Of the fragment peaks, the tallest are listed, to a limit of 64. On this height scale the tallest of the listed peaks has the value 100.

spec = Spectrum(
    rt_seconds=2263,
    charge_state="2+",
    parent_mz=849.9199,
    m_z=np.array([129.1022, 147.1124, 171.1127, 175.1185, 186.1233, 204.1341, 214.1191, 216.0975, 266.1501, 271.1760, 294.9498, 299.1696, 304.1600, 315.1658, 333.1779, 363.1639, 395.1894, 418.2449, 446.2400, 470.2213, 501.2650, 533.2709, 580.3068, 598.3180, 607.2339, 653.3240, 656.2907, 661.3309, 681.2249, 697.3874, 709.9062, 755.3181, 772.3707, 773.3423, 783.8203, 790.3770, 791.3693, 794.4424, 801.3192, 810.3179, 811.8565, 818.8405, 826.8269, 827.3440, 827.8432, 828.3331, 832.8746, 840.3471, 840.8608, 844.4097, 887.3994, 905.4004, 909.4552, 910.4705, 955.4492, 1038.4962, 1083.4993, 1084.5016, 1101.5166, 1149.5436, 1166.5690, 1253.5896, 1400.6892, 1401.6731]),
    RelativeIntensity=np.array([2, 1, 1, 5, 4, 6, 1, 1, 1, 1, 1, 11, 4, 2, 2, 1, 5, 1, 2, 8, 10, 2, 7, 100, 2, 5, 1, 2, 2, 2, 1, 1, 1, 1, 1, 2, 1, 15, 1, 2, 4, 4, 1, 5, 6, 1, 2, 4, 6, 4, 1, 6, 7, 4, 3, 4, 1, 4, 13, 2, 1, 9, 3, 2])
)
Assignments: y1 (147.1124), y2 (204.1341), y3 (333.1779), y5 (501.2650), y6 (598.3180), y7 (697.3874), y8 (794.4424), y9 (909.4552), y10 (1038.4962), y11 (1166.5690), y12 (1253.5896), b2 (171.1127), b3 (299.1696), b4 (446.2400), b5 (533.2709), b6 (661.3309), b7 (790.3770), b8 (905.4004), b10 (1101.5166), y1-H2O (129.1022), y2-H2O (186.1233), y3-H2O (315.1658), y6-H2O (580.3068), y11-NH3 (1149.5436), b7-H2O (772.3707), b7-NH3 (773.3423), b8-H2O (887.3994), b10-H2O (1083.4993), b10-NH3 (1084.5016), a3 (271.1760), a4 (418.2449), int(SQ) (216.0975), int(PPA) (266.1501), int(QFS) (363.1639), int(PPAE) (395.1894)
Putative IDs:
  LGQFSQEDPVPPAEGK, probability 0.99
PTMs: none
Molecular formula: C75H115N19O26
Monoisotopic mass: 1697.8261 Da
Precursor error: -0.5 ppm
Source protein: Protein TESPA1 (TESPA1, A2RU30)
Location: 336-351
Stretches of unproven order: L1-G2, P12-A13

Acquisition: The sample is from Homo sapiens. Which fragmentation method? HCD.